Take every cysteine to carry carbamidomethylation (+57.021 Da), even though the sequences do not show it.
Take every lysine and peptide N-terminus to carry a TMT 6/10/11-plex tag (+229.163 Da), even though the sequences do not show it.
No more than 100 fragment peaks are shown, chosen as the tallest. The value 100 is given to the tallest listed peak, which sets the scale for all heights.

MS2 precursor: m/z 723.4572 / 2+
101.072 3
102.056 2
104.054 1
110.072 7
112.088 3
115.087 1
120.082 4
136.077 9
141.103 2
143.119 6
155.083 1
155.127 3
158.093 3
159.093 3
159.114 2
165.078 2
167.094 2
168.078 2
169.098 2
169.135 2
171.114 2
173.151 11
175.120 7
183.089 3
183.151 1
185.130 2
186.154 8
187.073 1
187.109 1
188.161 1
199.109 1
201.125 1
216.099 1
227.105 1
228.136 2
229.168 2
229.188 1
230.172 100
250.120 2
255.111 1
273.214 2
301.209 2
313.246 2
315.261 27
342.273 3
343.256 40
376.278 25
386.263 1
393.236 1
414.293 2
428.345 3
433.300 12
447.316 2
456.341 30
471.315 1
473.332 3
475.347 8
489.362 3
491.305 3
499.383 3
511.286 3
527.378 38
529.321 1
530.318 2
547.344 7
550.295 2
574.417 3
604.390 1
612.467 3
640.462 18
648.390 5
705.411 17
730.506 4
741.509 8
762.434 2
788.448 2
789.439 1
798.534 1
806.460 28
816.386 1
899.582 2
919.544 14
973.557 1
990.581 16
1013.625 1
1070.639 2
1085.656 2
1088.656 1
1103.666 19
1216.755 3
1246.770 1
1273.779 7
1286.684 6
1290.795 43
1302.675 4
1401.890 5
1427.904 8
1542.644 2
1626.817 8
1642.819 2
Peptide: ILAITGTNGK
Probability: 0.99
Mods: only the fixed ones
Calculated mass: 1444.9019 Da
Mass error: -1.4 ppm
Matched intensity: 64%
Backbone bonds with an ion: 9 of 9
Protein: UDP-N-acetylmuramoylalanine--D-glutamate ligase (murD, Q0K6M2)
Organism: Cupriavidus necator
Neutral mass: 1444.900 Da
Labelled peaks:
m/z 376.278: y1 +K
m/z 433.300: y2 +G
m/z 547.344: y3 +N
m/z 648.390: y4 +T
m/z 705.411: y5 +G
m/z 806.460: y6 +T
m/z 919.544: y7 +I
m/z 990.581: y8 +A
m/z 1103.666: y9 +L
m/z 343.256: b1 +I
m/z 456.341: b2 +L
m/z 527.378: b3 +A
m/z 640.462: b4 +I
m/z 741.509: b5 +T
m/z 798.534: b6 +G
m/z 899.582: b7 +T
m/z 1013.625: b8 +N
m/z 1070.639: b9 +G
m/z 530.318: y3-NH3
m/z 788.448: y6-H2O
m/z 789.439: y6-NH3
m/z 973.557: y8-NH3
m/z 1085.656: y9-H2O
m/z 315.261: a1
m/z 428.345: a2
m/z 499.383: a3
m/z 612.467: a4
m/z 185.130: int LA
m/z 216.099: int TN
m/z 230.172: tag ion

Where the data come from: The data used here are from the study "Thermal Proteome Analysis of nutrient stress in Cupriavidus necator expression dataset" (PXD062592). The sample analysed here came from Cupriavidus necator H16. Sample conditions: strain: H16; material: cells. Protease used: trypsin. The measurements were made on Q Exactive. Multiply charged fragments may be listed at their singly charged m/z, since the data were charge-deconvoluted.